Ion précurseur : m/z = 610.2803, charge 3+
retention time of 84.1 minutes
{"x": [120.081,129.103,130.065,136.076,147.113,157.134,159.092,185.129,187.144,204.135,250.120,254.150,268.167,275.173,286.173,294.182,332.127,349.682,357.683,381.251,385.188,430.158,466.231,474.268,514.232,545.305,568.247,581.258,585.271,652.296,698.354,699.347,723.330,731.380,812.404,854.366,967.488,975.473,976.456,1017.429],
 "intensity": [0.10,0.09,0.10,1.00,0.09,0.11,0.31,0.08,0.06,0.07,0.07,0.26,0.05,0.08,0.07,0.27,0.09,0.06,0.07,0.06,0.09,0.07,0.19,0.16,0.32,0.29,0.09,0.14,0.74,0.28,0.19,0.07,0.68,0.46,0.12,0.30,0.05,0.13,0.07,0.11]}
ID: (+26)-LNMEAINYMAADGDFK, probability 90%
Calculated monoisotopic mass: 1827.8172 Da
Mass error: +1.0 ppm
Intensity explained: 72%
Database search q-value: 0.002
Taxon: Mus musculus
Precursor neutral mass: 1827.819 Da
Matched peaks: 136.076 is Imm-Y | 585.271 is b5 | 723.330 is y7 | 514.232 is b4 | 854.366 is y8 | 652.296 is y6 | 294.182 is y2 | 254.150 is b2 | 698.354 is b6 | 466.231 is y4 | 581.258 is y5 | 975.473 is b8 | 812.404 is b7 | 1017.429 is y9 | 157.134 is internal-AI-CO | 120.081 is Imm-F | 147.113 is y1 | 385.188 is b3 | 568.247 is b5-NH3 | 332.127 is internal-MEA | 129.103 is y1-H2O | 185.129 is internal-AI

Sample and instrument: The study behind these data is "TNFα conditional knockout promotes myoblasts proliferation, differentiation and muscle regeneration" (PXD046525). The biological material was derived from Mus musculus. Sample conditions: material: primary myoblasts; genotype: floxed control (Tnf flox); time: 2 days differentiation; extract: cytoplasmic protein fraction. Protease for the digest: trypsin. Instrument: Orbitrap Exploris 480 (fragmentation by HCD).